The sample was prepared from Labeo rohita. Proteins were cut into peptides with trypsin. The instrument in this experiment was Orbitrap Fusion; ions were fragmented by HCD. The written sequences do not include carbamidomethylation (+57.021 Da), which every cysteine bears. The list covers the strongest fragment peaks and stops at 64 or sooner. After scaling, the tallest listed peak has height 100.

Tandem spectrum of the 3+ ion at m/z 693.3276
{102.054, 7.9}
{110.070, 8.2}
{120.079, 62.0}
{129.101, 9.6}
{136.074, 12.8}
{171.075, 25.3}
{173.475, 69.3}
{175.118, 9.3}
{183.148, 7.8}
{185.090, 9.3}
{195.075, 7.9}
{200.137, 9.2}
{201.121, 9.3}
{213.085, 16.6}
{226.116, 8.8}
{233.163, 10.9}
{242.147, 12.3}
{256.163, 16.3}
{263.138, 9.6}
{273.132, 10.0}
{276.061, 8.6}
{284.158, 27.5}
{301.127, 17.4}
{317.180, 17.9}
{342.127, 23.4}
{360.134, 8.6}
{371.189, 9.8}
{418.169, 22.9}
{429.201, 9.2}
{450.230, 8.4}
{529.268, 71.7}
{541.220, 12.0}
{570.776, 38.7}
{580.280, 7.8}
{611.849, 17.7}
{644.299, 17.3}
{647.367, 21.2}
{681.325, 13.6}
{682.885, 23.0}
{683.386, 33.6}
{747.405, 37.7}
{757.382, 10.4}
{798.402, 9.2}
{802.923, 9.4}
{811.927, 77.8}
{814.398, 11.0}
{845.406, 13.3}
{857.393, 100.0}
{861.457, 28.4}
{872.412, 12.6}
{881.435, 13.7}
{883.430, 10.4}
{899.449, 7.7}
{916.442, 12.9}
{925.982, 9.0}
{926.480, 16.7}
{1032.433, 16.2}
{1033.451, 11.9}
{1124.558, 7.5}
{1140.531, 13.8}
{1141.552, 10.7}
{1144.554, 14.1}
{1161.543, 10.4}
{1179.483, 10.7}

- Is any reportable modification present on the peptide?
  No modifications to list.

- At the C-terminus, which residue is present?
  R, that is, arginine.

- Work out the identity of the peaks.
  * 102.05 = imm(E)
* 110.07 = imm(H)
* 120.08 = imm(F)
* 136.07 = imm(Y)
* 175.12 = y1
* 273.13 = a2
* 301.13 = b2
* 450.23 = b8++
* 529.27 = y4
* 580.28 = b5-H2O
* 644.30 = y5
* 681.33 = b6-H2O
* 757.38 = y6
* 798.40 = b7
* 872.41 = y7
* 881.44 = b8-H2O
* 899.45 = b8
* 1032.43 = y8
* 1179.48 = y9

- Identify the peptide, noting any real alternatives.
  HYPISTVTFCDIDPQER (prob. 0.99)

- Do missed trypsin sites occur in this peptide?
  None were missed.

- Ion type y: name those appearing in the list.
  y1, y4, y5, y6, y7, y8 and y9.